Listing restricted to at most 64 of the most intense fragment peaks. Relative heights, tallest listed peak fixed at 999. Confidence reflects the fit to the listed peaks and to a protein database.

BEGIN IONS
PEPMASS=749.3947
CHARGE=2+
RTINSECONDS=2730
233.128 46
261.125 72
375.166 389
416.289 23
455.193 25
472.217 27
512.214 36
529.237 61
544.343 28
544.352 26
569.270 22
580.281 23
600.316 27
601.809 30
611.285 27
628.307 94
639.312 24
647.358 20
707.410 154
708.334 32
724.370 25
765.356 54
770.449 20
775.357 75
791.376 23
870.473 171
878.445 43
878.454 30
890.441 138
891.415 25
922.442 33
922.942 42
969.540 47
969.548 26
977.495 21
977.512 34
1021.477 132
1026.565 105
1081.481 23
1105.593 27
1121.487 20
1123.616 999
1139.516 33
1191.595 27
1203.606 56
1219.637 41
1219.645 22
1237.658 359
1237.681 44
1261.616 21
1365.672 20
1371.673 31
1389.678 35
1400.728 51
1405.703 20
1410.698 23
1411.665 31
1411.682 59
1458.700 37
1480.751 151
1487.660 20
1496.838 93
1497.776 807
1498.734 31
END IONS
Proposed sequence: PYNPGVYYQGIVK
Match confidence: very high, 99%
Order not shown by the fragments: I11-K13
Annotated peaks: a2 (233.128), b2 (261.125), b3 (375.166), y4 (416.289), b4-NH3 (455.193), b4 (472.217), b5-NH3 (512.214), b5 (529.237), y5 (544.343), int(PGVYY) (580.281), a6 (600.316), b6-NH3 (611.285), b6 (628.307), y6 (707.410), int(PGVYYQ) (708.334), b7 (791.376), y7 (870.473), y8 (969.540), y9 (1026.565), b10-H2O (1121.487), y10 (1123.616), b10 (1139.516), y11 (1237.658), y12 (1400.728), precursor (1497.776)

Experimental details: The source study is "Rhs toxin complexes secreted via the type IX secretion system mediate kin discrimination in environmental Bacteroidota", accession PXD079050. The sample was prepared from Chryseobacterium nematophagum. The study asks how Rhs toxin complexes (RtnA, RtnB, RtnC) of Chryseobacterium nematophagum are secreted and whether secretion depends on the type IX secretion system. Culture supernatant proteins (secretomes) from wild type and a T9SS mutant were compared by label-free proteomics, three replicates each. Recorded for this sample: material: culture supernatant (secreted proteins); genotype: wild type; time: overnight culture; extract: TCA precipitation. Digestion of the proteins employed trypsin. Source instrument: timsTOF HT.